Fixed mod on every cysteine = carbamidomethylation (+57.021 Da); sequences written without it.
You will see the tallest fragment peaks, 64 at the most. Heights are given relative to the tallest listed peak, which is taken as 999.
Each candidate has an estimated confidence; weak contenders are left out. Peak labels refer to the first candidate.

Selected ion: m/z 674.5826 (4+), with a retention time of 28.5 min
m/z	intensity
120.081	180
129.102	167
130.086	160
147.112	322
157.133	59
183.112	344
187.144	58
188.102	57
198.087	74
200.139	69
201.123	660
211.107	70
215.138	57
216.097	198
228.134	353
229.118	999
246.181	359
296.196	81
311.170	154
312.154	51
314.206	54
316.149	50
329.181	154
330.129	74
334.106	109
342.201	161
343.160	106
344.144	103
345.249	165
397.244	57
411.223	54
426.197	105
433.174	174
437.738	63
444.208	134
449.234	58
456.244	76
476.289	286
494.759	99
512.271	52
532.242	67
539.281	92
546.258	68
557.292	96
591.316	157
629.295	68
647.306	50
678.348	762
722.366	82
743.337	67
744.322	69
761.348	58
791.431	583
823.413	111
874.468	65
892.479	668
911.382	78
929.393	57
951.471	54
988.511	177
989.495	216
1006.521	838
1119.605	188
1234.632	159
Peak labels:
147.112,y1 +K
449.234,y4 +NST
722.366,y7 +SSV
823.413,y8 +T
951.471,y9 +Q
216.097,b2 +NT
929.393,b9
129.102,y1-18
130.086,y1-17
198.087,b2-18
911.382,b9-18
188.102,a2
120.081,immonium F
Top candidate: NTSHTGTETLLDDVFIQTSSVNSTK
Confidence: probable, 90%
Modified residues: none; Calculated mass: 2694.2984 Da; Mass error: +1.1 ppm; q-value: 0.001; Order not shown by the fragments: N1-T2, S3-T9, L10-I16, S19-V21, N22-T24
Looks chimeric with: LDINTLSDMVVK/2 at m/z 674.36, with b2 229.118, y2 246.181, b3 342.201, y3 345.249, b4 456.244, y4 476.289, b5 557.292, y5 591.316, y6 678.348, y7 791.431, y8 892.479, y9 1006.521, y10 1119.605, y11 1234.632

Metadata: Species listed for the study: Candidatus Kuenenia stuttgartensis and Candidatus Brocadia sapporoensis. The sample: material: enrichment culture biomass. Proteins were subjected to digestion with trypsin. Fragmentation was carried out by HCD, with Q Exactive as the instrument.